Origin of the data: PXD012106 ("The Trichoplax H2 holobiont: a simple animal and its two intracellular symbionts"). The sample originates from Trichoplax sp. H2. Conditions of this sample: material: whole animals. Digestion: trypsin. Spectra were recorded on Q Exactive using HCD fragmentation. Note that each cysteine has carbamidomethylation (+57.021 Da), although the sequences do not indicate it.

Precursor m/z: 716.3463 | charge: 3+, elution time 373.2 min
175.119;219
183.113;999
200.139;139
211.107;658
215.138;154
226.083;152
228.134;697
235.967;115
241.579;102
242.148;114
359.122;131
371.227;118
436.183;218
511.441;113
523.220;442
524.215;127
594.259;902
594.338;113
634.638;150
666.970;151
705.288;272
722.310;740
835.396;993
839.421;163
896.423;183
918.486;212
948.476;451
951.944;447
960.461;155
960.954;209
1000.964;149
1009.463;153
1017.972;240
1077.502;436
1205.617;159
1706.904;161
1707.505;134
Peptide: LNQDNDELKEILQASCEK (99%)
Modifications: only the fixed ones
Chemical formula: C88H147N25O35S
Monoisotopic mass: 2146.0212 Da
Error: -1.9 ppm
Explained intensity: 63%
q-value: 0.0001
Protein: PDZ GRASP-type domain-containing protein (TRIADDRAFT_23196, B3RRG0)
Residues: 49-66
Order not shown by the fragments: L1-N2, D4-L8, K9-E10, C16-E17
Identified fragments: 835.40 is y7, 594.26 is y5, 722.31 is y6, 228.13 is b2, 211.11 is b2-NH3, 948.48 is y8, 951.94 is y16-NH3^2, 523.22 is y4, 705.29 is y6-NH3, 436.18 is y3, 896.42 is y15^2, 1205.62 is y10, 960.46 is y16^2, 1000.96 is b17^2, 200.14 is a2, 359.12 is int(NDE), 371.23 is int(ELK), 242.15 is int(LQ)